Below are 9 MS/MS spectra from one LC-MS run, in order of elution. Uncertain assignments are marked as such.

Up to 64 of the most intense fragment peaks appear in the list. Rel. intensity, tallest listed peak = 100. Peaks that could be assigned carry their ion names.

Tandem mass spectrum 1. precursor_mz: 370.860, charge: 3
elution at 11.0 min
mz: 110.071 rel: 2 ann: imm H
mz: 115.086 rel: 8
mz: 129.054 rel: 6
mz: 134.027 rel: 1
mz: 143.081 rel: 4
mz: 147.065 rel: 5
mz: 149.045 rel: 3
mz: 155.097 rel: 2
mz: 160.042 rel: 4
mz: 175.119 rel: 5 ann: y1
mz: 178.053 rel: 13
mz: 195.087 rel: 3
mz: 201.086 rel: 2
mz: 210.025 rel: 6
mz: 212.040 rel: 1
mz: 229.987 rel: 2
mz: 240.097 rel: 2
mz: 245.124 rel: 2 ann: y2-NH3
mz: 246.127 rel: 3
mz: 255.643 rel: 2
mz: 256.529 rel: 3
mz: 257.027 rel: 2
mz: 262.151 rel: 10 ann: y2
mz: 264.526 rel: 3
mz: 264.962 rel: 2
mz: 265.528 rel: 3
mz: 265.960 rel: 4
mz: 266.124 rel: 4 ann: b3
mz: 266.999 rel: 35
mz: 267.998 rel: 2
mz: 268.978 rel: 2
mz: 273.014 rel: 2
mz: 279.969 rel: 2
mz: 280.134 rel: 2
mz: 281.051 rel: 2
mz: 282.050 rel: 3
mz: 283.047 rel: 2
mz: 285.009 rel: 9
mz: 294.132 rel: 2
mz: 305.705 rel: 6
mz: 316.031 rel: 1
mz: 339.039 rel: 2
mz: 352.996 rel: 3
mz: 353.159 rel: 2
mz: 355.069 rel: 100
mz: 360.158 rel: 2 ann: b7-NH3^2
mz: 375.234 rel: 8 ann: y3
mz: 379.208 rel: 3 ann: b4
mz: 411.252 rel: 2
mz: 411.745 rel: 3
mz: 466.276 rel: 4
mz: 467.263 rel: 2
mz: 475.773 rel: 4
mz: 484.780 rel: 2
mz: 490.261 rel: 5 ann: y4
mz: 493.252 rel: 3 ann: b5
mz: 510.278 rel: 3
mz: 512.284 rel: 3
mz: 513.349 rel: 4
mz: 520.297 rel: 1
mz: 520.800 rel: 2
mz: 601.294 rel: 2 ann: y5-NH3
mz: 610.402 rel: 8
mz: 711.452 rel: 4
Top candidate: AGHINQDLSR
Probability correct: 90%
Close rivals: none
Explained intensity: 13%; Measured neutral mass: 1109.558 Da

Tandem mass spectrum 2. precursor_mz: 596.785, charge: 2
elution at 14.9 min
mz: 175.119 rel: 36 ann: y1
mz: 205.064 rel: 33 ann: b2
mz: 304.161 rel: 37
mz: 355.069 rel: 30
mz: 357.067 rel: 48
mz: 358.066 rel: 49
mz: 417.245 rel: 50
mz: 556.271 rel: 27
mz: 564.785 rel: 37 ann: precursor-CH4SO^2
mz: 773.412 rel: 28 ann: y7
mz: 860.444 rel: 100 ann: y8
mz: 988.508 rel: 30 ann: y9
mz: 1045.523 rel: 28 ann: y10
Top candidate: M(ox)GQSVSDLPSR
Probability correct: 95%
Close rivals: none
Explained intensity: 55%; Measured neutral mass: 1191.555 Da

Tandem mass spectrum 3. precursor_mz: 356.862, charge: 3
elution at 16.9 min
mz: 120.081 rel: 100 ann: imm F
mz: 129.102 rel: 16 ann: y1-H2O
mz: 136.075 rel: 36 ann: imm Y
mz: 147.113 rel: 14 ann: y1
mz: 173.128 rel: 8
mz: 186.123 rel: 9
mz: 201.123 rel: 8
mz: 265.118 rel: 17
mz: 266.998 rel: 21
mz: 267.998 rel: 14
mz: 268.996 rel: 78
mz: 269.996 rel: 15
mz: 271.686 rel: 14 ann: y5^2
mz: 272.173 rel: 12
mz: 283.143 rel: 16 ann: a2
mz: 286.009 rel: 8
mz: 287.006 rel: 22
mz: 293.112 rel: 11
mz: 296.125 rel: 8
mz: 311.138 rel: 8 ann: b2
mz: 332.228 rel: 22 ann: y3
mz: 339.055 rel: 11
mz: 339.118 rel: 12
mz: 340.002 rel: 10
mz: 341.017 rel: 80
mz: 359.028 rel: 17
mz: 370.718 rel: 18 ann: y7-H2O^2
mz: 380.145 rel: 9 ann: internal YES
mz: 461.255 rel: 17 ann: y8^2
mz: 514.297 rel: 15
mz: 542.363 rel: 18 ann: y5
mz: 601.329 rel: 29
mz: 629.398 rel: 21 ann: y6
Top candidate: FYESPLGKK
Probability correct: 95%
Close rivals: none
Explained intensity: 43%; Measured neutral mass: 1067.564 Da

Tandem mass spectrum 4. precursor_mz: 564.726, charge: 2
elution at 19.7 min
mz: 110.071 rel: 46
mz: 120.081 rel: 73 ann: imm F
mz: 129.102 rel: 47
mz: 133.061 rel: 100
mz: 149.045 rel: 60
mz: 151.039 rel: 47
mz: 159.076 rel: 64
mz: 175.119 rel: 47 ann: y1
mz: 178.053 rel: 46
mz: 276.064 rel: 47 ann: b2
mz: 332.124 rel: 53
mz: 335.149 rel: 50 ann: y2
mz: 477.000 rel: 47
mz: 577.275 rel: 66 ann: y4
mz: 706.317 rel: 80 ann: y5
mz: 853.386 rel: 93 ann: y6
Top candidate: DC(cam)FELEC(cam)R
Probability correct: 95%
Close rivals: none
Explained intensity: 47%; Measured neutral mass: 1127.437 Da

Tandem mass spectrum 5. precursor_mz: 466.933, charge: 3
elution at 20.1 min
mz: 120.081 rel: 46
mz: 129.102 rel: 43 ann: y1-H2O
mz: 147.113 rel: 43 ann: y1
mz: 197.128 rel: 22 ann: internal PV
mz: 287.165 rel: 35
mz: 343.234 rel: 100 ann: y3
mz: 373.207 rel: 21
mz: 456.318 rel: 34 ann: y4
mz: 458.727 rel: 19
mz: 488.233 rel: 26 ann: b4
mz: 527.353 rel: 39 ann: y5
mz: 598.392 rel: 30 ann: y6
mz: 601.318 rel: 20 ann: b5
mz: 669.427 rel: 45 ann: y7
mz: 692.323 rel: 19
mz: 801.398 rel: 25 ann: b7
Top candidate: TKEELEAAAIPVK
Probability correct: 95%
Close rivals: none
Explained intensity: 75%; Measured neutral mass: 1397.777 Da

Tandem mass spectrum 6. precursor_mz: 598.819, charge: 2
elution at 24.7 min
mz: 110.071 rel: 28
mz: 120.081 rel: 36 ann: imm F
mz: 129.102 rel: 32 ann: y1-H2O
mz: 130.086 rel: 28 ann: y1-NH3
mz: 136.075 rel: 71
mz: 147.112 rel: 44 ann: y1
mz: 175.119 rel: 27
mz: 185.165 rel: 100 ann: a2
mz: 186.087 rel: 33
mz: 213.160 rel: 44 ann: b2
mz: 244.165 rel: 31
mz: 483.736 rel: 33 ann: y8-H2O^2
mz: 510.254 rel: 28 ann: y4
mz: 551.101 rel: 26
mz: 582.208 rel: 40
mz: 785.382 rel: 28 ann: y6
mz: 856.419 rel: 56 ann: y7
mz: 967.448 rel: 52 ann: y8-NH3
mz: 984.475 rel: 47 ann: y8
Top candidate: LVQAFQFTDK
Probability correct: 95%
Close rivals: none
Explained intensity: 67%; Measured neutral mass: 1195.623 Da

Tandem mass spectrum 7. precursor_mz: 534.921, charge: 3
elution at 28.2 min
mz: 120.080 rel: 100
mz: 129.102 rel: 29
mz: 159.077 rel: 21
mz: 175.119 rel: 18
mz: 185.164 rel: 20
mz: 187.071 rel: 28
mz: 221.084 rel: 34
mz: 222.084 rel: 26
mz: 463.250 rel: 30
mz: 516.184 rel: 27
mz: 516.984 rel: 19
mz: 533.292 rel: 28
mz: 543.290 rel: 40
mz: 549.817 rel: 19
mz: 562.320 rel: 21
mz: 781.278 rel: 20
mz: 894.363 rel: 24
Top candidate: unknown
Measured neutral mass: 1601.741 Da

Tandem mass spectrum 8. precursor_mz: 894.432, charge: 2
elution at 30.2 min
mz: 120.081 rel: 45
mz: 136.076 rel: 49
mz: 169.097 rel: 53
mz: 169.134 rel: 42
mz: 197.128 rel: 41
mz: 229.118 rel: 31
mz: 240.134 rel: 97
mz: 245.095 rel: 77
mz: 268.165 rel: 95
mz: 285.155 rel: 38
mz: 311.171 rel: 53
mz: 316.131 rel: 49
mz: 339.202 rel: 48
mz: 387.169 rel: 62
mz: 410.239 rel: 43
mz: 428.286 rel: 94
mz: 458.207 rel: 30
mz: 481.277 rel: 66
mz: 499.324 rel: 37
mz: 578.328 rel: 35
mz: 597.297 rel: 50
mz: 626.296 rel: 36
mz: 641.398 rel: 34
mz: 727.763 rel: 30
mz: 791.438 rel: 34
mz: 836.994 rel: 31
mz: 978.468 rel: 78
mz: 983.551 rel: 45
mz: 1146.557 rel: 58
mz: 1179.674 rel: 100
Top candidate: not identified
Measured neutral mass: 1786.849 Da

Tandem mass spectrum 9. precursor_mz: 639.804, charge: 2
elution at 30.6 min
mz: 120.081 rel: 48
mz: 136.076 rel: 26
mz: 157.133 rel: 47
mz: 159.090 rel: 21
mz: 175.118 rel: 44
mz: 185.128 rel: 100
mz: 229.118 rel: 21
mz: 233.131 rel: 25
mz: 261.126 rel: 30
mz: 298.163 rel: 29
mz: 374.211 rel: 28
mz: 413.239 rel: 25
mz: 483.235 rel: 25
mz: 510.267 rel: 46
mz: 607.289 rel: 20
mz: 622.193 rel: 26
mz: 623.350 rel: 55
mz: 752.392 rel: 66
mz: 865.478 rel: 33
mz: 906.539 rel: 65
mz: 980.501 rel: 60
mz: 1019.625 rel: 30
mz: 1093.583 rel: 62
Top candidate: no reliable match
Measured neutral mass: 1277.593 Da
Some peaks fit a peptide that may have been co-isolated: LALDIEIATYR, 2+, precursor 639.36. Ions: y1 175.118, b2 185.128, b4 413.239, y4 510.267, y5 623.350, y6 752.392, y7 865.478, y8 980.501, y9 1093.583

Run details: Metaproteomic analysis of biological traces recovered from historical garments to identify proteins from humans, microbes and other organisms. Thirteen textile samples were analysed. Sample conditions: material: biological traces on historical clothing; extract: SDS-PAGE single band, trypsin digest. Cleaved with trypsin. Run on Orbitrap Astral.